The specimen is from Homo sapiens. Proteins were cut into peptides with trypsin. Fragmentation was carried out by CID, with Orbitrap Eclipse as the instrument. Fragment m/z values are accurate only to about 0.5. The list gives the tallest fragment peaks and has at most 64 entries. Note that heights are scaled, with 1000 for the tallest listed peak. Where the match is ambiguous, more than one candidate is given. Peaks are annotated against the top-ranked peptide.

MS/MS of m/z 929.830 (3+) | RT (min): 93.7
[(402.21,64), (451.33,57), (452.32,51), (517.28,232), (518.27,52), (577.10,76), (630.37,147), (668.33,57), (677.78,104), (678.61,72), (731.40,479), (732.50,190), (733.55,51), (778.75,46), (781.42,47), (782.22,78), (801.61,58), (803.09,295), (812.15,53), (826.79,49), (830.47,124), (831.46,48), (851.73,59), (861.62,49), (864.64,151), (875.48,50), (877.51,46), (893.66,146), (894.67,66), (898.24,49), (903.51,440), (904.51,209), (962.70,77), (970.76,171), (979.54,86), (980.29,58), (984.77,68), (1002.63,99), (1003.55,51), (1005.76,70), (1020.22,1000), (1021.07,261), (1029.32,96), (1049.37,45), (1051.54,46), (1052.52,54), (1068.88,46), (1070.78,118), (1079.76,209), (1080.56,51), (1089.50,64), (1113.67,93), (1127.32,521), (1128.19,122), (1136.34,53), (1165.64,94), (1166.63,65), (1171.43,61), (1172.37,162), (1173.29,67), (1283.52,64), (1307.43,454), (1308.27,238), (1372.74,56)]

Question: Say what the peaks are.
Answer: 1020.22: b17-H2O++, 1127.32: b19-H2O++, 731.40: y6, 1307.43: b22++, 903.51: b6, 803.09: b13-H2O++, 517.28: y4, 1079.76: b18++, 904.51: b6 M+1, 732.50: y6 M+1, 970.76: b16-H2O++, 630.37: y5, 893.66: b14++, 830.47: y7, 1070.78: b18-H2O++, 1002.63: y9, 1029.32: b17++, 1165.64: y10, 1113.67: b8, 979.54: b16++, 1166.63: y10 M+1, 402.21: y3, 1372.74: b11, 812.15: b13++, 1136.34: b19++, 518.27: y4 M+1, 1003.55: y9 M+1, 875.48: a6, 831.46: y7 M+1

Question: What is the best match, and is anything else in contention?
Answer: [+304.2071]-ALDEGIPITSASYYATVTLDQVR - 99%

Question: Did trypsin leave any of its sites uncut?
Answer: None.

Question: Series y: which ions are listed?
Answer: y3, y4, y5, y6, y7, y9 and y10.

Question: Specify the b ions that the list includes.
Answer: b6, b8, b11, b13, b14, b16, b17, b18, b19 and b22.